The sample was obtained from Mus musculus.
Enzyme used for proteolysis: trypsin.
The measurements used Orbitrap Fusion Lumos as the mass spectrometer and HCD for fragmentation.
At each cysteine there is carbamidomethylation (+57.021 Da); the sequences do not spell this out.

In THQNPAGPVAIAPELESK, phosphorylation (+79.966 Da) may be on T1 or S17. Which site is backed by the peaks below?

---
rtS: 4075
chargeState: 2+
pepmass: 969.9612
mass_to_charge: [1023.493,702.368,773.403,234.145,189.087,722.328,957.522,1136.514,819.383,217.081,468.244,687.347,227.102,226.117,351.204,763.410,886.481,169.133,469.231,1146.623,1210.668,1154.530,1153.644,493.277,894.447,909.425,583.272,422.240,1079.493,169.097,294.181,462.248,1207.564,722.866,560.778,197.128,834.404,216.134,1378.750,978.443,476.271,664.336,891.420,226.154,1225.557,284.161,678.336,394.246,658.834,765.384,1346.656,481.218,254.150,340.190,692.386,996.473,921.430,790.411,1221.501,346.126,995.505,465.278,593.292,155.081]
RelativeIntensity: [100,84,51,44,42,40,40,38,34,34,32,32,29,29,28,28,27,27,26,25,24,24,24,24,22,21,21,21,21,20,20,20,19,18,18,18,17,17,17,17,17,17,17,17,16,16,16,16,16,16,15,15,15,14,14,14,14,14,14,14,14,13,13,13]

Checked against y2+ at 234.145, y6+ at 702.368 and y7+ at 773.403: T1 fits, no fit for S17. T1 carries the modification: T[+79.9663]HQNPAGPVAIAPELESK.

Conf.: 0.90
What each peak is: 216.134: y2-H2O+; 226.117: int. PAG; 234.145: y2+; 254.150: int. GPV; 422.240: int. PAGPV; 469.231: int. PELE; 476.271: y4+; 493.277: int. PAGPVA; 702.368: y6+; 773.403: y7+; 886.481: y8+; 957.522: y9+; 1153.644: y11+; 1210.668: y12+; 1378.750: y14+